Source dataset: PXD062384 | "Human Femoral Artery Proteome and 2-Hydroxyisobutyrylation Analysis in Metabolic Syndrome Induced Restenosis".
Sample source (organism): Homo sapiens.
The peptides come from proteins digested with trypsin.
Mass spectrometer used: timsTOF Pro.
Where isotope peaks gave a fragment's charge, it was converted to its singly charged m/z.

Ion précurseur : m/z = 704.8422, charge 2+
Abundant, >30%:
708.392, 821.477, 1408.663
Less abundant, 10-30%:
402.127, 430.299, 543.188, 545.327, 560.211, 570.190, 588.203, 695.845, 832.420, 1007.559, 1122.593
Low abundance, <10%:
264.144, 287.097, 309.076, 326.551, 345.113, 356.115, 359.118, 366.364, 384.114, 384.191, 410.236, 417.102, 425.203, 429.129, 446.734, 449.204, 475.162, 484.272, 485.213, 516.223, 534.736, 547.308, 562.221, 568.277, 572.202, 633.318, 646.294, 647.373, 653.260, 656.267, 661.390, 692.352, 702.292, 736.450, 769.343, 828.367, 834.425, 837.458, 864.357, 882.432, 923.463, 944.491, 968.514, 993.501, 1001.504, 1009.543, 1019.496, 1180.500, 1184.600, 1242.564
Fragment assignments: 430.299 y4, 545.327 y5, 708.392 y6, 821.477 y7, 1007.559 y8, 1122.593 y9, 287.097 b4, 402.127 b5, 588.203 b6, 864.357 b8, 384.114 b5-H2O, 570.190 b6-H2O, 560.211 a6, 695.845 p-H2O^2, 449.204 internal YDLG
Rank 1: GGGDDWIYDLGIK
How sure: 99%
Calculated mass: 1407.6670 Da | Share of listed intensity explained: 52% | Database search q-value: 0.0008 | Protein match: Carboxypeptidase B2 (CPB2, Q96IY4) | Taxon: Homo sapiens | Cleavage: one end was not made by the enzyme | Order not fixed by the main ion series: G1-D4, L10-K13